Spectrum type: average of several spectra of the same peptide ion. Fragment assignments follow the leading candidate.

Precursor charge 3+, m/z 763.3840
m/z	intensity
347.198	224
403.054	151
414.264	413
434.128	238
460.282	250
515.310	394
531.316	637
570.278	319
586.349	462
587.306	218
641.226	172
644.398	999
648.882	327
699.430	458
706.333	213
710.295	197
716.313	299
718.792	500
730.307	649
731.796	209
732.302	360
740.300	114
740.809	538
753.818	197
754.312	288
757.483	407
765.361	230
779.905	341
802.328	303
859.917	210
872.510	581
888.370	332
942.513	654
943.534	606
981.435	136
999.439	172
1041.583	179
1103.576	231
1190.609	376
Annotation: 347.198 y3 +TAR, 460.282 y4 +L, 531.316 y5 +A, 644.398 y6 +L, 757.483 y7 +I, 872.510 y8 +D, 943.534 y9 +A, 1103.576 y10 +C[Carbamidomethyl], 1190.609 y11 +S, 779.905 y15^2, 859.917 y16^2 +C[Carbamidomethyl], 570.278 b6, 730.307 b7 +C[Carbamidomethyl], 999.439 b10 +PAT, 981.435 b10-H2O, 434.128 int SC[Carbamidomethyl]AD
Best candidate: AQVEAAC[Carbamidomethyl]PATVSC[Carbamidomethyl]ADILALTAR
Match confidence: 99%
Close rivals: none close
Formula: C95H162N28O33S2 | Monoisotopic mass: 2287.1301 Da | Matched intensity: 47% | Bond coverage: 12 of 21 | Order taken from the database: A1-A6, P8-T10, T20-R22

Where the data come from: Biological source: Zea mays. Method used for fragmentation: CID.